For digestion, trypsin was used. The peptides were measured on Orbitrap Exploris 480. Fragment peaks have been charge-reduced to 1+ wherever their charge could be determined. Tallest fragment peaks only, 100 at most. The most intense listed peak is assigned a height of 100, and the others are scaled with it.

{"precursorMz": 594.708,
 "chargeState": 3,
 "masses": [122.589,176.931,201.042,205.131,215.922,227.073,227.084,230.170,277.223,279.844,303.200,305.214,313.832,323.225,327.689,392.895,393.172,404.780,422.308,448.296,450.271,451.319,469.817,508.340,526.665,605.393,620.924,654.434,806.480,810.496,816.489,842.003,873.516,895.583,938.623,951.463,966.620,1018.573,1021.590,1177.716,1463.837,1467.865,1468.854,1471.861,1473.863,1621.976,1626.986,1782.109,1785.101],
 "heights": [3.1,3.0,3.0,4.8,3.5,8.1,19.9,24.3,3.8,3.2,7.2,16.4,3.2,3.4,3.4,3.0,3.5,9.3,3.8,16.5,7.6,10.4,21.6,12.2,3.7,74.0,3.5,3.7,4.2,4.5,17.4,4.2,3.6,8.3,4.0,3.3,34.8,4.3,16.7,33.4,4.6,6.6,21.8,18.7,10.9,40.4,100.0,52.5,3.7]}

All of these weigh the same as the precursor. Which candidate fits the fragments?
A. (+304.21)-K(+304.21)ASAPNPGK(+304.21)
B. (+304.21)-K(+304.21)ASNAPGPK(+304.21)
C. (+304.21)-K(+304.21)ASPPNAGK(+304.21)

A, that is, (+304.21)-K(+304.21)ASAPNPGK(+304.21).

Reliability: secure, 99%
Fragment ions: {"y3": 605.393, "prec": 1782.109, "b4": 966.620, "b6": 1177.716, "y5": 816.489, "b3^2": 448.296, "intact tag": 305.214, "y2": 508.340, "y1": 451.319, "b2^2": 404.780, "b3": 895.583, "y3^2": 303.200, "a4": 938.623}